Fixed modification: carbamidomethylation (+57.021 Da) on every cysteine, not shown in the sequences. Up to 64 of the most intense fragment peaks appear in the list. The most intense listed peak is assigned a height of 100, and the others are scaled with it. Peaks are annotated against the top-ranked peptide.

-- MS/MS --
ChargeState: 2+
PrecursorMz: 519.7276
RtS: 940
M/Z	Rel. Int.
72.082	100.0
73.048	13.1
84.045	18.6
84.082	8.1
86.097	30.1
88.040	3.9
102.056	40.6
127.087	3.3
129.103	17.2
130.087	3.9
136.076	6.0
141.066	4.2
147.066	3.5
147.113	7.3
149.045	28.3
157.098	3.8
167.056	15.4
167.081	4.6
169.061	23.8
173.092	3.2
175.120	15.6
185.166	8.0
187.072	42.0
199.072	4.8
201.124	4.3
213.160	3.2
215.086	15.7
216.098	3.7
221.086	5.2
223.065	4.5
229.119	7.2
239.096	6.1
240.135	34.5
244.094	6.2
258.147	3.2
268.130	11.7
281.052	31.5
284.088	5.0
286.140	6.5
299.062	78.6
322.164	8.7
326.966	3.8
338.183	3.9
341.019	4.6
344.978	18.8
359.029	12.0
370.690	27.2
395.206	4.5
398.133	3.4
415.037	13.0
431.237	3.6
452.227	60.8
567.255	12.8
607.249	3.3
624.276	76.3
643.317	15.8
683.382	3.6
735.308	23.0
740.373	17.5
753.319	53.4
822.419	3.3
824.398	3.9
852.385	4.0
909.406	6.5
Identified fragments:
- 72.082: immonium V
- 84.045: immonium E-H2O
- 88.040: immonium D
- 102.056: a1
- 129.103: internal GV-CO
- 136.076: immonium Y
- 157.098: internal GV
- 169.061: b2-H2O
- 175.120: y1
- 187.072: b2
- 201.124: internal VE-CO
- 229.119: internal VE
- 258.147: a3
- 268.130: b3-H2O
- 286.140: b3
- 338.183: y2
- 395.206: y3
- 452.227: y4
- 567.255: y5
- 607.249: y6-NH3
- 624.276: y6
- 735.308: y7-H2O
- 753.319: y7
- 852.385: y8
- 909.406: y9
Best candidate: EGVEGDGGYR
Posterior probability: 99%
Chemical formula: C42H63N13O18 | Mass error: -0.7 ppm | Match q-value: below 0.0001 | Order not fixed by the main ion series: none

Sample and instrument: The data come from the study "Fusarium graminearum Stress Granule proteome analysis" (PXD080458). Material from Fusarium graminearum was analysed. Sample details: extract: stress granule-enriched fraction. Digestion: trypsin. The instrument in this experiment was Q Exactive.